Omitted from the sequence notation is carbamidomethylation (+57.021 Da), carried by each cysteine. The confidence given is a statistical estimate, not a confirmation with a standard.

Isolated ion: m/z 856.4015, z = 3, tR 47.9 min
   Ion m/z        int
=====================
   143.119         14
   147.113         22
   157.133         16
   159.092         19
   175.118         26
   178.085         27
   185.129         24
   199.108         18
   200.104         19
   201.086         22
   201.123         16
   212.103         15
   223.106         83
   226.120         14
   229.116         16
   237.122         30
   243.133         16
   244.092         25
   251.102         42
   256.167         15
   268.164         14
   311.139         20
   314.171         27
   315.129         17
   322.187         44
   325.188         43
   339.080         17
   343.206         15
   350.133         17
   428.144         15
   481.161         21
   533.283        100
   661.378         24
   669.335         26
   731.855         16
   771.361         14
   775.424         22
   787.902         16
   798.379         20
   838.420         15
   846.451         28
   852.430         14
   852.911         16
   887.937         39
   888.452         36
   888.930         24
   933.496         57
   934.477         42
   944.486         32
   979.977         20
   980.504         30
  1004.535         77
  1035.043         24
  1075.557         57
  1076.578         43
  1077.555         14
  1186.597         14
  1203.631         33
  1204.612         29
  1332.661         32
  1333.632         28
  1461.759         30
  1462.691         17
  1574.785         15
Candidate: YSN(deam)DGAALAELEEQAASANKPNFR, 40%
Observed mass: 2566.183 Da
Fragment assignments: {"y4": 533.283, "a2": 223.106, "y9": 1004.535, "y10": 1075.557, "y8": 933.496, "y2": 322.187, "b2": 251.102, "y16++": 887.937, "y11": 1203.631, "y17++": 944.486, "y12": 1332.661, "y7": 846.451, "int. LAE": 314.171, "y1": 175.118, "int. DGA": 244.092, "int. AL": 185.129, "y20-H2O++": 1035.043, "y5": 661.378, "y6": 775.424, "int. AE": 201.086, "b4": 481.161, "int. QA": 200.104, "int. DGAA": 315.129, "y14++": 787.902, "int. EL": 243.133, "int. AL-CO": 157.133, "y14": 1574.785, "int. PN": 212.103, "int. AAL": 256.167, "y15++": 852.430, "y11-NH3": 1186.597}

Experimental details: Organism of origin: Homo sapiens. Sample conditions: material: whole ejaculate; clinical group: healthy normozoospermic fertile. Protease used: trypsin. For these measurements the instrument was Q Exactive HF.